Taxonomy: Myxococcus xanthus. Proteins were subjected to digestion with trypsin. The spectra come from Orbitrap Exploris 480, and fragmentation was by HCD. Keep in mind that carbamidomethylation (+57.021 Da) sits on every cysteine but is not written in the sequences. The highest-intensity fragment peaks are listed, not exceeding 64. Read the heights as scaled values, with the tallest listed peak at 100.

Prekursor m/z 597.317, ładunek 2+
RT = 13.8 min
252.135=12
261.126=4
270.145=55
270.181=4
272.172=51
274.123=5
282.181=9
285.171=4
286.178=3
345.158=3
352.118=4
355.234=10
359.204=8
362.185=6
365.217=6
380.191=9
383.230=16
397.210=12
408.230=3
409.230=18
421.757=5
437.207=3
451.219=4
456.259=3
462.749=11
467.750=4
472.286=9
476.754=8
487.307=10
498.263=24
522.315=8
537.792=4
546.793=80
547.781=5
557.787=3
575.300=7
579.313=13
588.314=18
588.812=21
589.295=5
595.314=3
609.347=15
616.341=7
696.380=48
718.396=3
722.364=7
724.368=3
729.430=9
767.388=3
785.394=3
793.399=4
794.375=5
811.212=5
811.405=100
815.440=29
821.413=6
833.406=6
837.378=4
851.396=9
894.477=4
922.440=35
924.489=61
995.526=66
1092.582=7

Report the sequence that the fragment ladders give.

The neutral mass is 1192.619 Da for the 2+ precursor at m/z 597.317.

The y-ion series, read from the C-terminus, with a start of 19.018 (water plus a proton):
y2 272.172: +253.154 = a gap that may be P + R (this step gives no order)
y3 409.230: +137.058 = H
y4 522.315: +113.085 = L/I
y5 609.347: +87.032 = S
y6 696.380: +87.033 = S
y7 811.405: +115.025 = D
y8 924.489: +113.084 = L/I
y9 995.526: +71.037 = A
y10 1092.582: +97.056 = P
Gap from the last y ion to MH+: 101.04 = T

b series, reading in from the N-terminus, initial value a proton (1.007):
b 270.145: +269.138 = unidentified residues
b 383.230: +113.085 = L/I

Putting the steps together: TPALDSSLH[253.154]. This is not a full sequence. L = Leu or Ile.

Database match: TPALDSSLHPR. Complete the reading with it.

PR accounts for the 253.154 gap (calc. 253.154).
The peptide's calculated mass is 1192.620 Da.

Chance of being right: 99%
Annotation: [(811.405, "y7"), (546.793, "y10++"), (995.526, "y9"), (924.489, "y8"), (270.145, "b3"), (272.172, "y2"), (696.380, "y6"), (588.812, "precursor-H2O++ isotope"), (409.230, "y3"), (588.314, "precursor-H2O++"), (383.230, "b4"), (609.347, "y5"), (397.210, "internal PALD"), (252.135, "b3-H2O"), (462.749, "y8++"), (355.234, "a4"), (282.181, "internal PAL"), (522.315, "y4"), (1092.582, "y10"), (365.217, "b4-H2O"), (794.375, "y7-NH3"), (537.792, "y10-H2O++"), (793.399, "y7-H2O"), (767.388, "b8-H2O")]